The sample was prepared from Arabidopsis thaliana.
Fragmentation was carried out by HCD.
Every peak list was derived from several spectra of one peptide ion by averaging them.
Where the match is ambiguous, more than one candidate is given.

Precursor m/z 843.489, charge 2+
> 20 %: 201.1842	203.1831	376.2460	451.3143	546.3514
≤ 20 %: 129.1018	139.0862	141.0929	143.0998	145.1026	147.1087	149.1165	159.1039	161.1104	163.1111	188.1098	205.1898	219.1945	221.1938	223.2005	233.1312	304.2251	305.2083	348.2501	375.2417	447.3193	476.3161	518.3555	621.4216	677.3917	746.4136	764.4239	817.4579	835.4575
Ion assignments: y1 at 451.3143 | y3 at 621.4216 | b1 at 376.2460 | b3 at 546.3514 | b4 at 677.3917 | b5 at 764.4239 | b6 at 835.4575 | b5-18 at 746.4136 | b6-18 at 817.4579 | a1 at 348.2501 | a2 at 447.3193 | a3 at 518.3555 | cleaved tag at 305.2083
Interpretation: (+304.21)-AVAMSATEGLK(+304.21)
Match probability: 99%
Modifications: an iTRAQ 8-plex tag on the N-terminus and an iTRAQ 8-plex tag on K11; Elemental formula: C59[13C]14H128N18[15N]2O22S; Calculated mass: 1684.9643 Da; Intensity explained: 52%; Order not fixed by the main ion series: V2-A3, T7-E8, G9-L10